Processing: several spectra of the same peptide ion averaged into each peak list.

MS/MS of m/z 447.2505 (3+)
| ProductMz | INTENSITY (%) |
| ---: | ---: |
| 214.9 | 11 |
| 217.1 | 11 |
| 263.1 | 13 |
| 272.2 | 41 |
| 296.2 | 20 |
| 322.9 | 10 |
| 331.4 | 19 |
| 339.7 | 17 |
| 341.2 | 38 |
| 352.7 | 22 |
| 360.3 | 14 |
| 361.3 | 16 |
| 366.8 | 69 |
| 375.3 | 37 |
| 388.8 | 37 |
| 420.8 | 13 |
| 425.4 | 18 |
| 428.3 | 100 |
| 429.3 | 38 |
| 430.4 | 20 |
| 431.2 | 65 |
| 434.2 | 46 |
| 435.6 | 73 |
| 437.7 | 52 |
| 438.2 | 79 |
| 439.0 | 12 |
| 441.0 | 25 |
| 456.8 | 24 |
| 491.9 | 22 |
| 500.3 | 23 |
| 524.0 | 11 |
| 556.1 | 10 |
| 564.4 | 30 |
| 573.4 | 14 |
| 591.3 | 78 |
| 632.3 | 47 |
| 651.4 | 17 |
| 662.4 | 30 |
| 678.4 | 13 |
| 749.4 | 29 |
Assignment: SHLLLNAYSPPK
P(correct): 0.90
Alternative assignments: none in contention
Chemical formula: C62H98N16O17
Calculated monoisotopic mass: 1338.7296 Da
From protein: Uncharacterized protein C8F11.08c (SPAC8F11.08c, Q9UT29)
Position in protein: 177-188
Taxon: Schizosaccharomyces pombe
Order not fixed by the main ion series: S1-L5, P10-K12
Fragment assignments: y3 +PPK = 341.2; y4 +S = 428.3; y5 +Y = 591.3; y5^2 = 296.2; y6 +A = 662.4; y7^2 +N = 388.8; b5 = 564.4; b6 +N = 678.4; b6^2 = 339.7; b7 +A = 749.4; b7^2 = 375.3; b8^2 +Y = 456.8; b9^2 +S = 500.3; y4 iso1 = 429.3

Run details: Sample origin: Schizosaccharomyces pombe. Method used for fragmentation: CID. Fragment m/z values are accurate only to about 0.5.